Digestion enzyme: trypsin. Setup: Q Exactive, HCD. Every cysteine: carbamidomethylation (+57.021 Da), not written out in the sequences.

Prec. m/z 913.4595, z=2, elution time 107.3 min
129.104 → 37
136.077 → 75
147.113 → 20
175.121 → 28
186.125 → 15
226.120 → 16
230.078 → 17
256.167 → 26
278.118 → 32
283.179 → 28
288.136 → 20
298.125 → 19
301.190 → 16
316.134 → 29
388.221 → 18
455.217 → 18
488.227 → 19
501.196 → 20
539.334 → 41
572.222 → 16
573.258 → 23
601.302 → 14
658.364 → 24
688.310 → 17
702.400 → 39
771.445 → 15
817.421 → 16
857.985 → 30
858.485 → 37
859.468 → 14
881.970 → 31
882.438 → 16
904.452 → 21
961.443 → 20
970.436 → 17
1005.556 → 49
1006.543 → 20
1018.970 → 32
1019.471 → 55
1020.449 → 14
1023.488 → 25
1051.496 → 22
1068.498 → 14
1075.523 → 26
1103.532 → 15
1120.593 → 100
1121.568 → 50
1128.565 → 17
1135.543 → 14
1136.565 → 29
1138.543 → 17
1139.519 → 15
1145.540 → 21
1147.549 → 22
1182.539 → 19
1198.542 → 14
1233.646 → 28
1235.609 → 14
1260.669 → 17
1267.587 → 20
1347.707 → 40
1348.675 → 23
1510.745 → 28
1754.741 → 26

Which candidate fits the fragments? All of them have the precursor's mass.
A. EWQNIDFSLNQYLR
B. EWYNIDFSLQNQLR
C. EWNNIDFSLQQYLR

(B)
The b and y ions that match come to 4 for A, 10 for B and 3 for C.

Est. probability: 0.99
Fragment annotation: 175.121 is y1 +R, 658.364 is y5, 771.445 is y6 +L, 858.485 is y7 +S, 1005.556 is y8 +F, 1120.593 is y9 +D, 1233.646 is y10 +I, 1347.707 is y11 +N, 1510.745 is y12 +Y, 316.134 is b2 +EW, 1103.532 is y9-NH3, 298.125 is b2-H2O, 688.310 is b5-H2O, 288.136 is a2, 904.452 is precursor-H2O²⁺, 136.077 is imm(Y)